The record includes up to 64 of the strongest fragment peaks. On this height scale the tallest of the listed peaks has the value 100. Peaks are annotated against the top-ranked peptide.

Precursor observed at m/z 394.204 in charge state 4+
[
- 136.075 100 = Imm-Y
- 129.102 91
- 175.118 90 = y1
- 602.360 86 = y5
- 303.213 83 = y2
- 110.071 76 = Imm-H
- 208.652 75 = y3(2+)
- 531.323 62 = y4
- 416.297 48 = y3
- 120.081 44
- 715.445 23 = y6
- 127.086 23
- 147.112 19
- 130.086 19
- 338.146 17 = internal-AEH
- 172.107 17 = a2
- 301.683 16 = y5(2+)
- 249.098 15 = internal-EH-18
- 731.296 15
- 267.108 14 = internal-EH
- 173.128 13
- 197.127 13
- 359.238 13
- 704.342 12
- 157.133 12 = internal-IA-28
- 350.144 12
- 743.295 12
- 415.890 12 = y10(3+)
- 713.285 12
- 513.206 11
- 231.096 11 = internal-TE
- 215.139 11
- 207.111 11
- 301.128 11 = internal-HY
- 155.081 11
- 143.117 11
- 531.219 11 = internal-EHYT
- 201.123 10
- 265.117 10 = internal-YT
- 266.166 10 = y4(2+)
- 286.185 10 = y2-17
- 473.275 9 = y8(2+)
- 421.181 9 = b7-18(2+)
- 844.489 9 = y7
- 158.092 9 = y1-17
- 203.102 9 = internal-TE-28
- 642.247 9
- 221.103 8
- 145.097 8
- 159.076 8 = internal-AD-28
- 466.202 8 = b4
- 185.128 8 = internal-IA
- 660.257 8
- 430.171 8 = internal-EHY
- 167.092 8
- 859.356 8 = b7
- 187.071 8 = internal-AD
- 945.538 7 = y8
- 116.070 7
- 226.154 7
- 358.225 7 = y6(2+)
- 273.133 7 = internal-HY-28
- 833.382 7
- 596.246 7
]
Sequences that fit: {"[Carbamidomethyl]-AAEHYTEIADIKR": "low, 45%", "AAEH[Carbamidomethyl]YTEIADIKR": "very low, 20%", "AAE[Carbamidomethyl]HYTEIADIKR": "very low, 10%"}
The fragments leave the site open.
Measured neutral mass: 1572.787 Da

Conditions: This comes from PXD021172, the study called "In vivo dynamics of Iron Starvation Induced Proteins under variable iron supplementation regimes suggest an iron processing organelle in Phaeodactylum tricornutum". The sample derives from Phaeodactylum tricornutum. Conditions of this sample: material: cells. The proteins had been digested by trypsin. Mass spectrometer used: Q Exactive Plus.